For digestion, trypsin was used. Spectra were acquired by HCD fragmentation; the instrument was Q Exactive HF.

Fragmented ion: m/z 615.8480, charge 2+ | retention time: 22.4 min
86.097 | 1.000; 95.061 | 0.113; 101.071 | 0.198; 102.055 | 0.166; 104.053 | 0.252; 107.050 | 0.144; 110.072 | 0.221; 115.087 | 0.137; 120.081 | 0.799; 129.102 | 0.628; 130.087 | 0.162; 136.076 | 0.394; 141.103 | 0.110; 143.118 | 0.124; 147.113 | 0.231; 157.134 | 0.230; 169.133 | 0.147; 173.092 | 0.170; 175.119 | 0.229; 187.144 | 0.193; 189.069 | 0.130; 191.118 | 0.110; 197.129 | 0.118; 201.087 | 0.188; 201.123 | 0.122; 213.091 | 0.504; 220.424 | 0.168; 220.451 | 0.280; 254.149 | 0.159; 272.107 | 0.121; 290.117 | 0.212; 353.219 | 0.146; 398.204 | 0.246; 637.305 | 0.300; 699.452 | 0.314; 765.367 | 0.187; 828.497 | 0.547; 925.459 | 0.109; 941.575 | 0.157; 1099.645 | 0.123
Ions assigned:
147.113,y1
699.452,y6
828.497,y7
941.575,y8
1099.645,y10
189.069,b2
290.117,b3
129.102,y1-H2O
130.087,y1-NH3
272.107,b3-H2O
86.097,imm. L/I
102.055,imm. E
104.053,imm. M
Leading candidate: MGTIESLRPVK (prob. 99%)
Mods: none; Elemental formula: C53H95N15O16S; Calculated monoisotopic mass: 1229.6802 Da; Share of listed intensity explained: 41%; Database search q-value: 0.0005